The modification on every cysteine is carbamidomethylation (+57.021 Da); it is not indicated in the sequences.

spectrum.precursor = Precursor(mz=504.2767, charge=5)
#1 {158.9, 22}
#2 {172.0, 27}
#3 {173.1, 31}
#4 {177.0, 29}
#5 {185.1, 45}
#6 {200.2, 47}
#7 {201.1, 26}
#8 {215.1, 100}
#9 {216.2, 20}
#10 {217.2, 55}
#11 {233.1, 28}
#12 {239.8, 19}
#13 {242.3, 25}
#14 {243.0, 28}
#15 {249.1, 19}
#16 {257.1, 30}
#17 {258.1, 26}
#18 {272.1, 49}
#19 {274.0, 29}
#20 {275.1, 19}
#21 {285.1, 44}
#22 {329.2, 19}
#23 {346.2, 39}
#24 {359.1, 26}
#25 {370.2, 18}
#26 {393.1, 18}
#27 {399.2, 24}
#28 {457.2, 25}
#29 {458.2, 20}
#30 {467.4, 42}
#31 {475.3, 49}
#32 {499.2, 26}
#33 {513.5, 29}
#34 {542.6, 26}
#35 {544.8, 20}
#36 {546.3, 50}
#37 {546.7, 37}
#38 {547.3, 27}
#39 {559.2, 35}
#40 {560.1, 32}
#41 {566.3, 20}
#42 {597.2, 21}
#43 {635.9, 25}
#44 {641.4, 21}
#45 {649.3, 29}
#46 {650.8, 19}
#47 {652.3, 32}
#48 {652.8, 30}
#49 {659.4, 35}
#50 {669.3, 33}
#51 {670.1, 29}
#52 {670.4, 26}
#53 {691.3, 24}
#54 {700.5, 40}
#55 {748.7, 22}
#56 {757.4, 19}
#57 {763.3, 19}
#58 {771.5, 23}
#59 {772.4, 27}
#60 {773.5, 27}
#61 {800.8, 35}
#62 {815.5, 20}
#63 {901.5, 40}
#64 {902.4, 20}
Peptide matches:
1. NGFIQSLKDDPSVSKEILAEAKK [0.99]
Monoisotopic mass: 2516.3486 Da; Error: -0.6 ppm; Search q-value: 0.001; Source protein: Immunoglobulin G-binding protein A (spa, P38507); Protein positions: 297-319
Matched peaks: 172.0 (b2), 329.2 (y3-17), 346.2 (y3), 457.2 (y4-18), 467.4 (y13(3+)), 475.3 (y4), 546.3 (y5), 641.4 (y6-18), 659.4 (y6), 700.5 (y13(2+)), 772.4 (y7), 815.5 (y15(2+)), 901.5 (y8), 902.4 (y8 M+1)

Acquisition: The sample under study is from Homo sapiens. Recorded for this sample: strain: U2OS; material: cell lysate immunoprecipitate; treatment: neocarzinostatin; time: 2 h; antibody: control IgG; extract: immunoprecipitation, on-bead digestion. Proteins were cut into peptides with trypsin. Fragment spectra were generated by HCD and measured on Orbitrap Fusion Lumos. Fragments were measured at unit resolution, so match them within 0.5 m/z.